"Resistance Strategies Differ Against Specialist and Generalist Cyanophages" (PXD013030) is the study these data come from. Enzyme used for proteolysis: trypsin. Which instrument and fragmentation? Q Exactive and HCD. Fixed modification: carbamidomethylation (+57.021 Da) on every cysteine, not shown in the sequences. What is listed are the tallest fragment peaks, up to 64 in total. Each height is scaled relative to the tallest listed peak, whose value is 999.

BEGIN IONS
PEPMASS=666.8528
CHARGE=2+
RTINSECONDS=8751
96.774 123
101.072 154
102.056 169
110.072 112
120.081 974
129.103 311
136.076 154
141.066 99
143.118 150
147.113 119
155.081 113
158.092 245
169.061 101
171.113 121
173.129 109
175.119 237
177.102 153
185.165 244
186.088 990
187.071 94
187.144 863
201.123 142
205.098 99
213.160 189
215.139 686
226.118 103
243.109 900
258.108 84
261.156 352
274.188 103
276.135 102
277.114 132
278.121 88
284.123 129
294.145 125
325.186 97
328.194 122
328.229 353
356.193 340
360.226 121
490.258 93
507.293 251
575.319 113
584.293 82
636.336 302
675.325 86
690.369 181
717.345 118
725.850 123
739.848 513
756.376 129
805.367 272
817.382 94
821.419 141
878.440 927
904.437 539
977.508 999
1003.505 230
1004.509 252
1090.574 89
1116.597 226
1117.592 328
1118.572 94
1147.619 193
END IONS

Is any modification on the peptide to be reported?
No modifications to list.

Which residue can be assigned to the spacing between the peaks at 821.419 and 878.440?
The interval measures 57.021 and matches glycine (G), residue mass 57.021.

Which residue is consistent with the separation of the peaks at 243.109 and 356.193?
That is a gap of 113.084, so it matches leucine or isoleucine (L/I) (residue mass 113.084).

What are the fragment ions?
175.119	y1 +R
274.188	y2 +V
490.258	y4 +SE
821.419	y7 +MTV
878.440	y8 +G
977.508	y9 +V
1147.619	y11 +GI
186.088	b2 +NA
243.109	b3 +G
356.193	b4 +I
169.061	b2-17
158.092	a2
102.056	E immonium

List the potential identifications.
NAGIVGMTVSEVR - confident

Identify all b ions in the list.
b2, b3 and b4.

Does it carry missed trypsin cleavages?
No.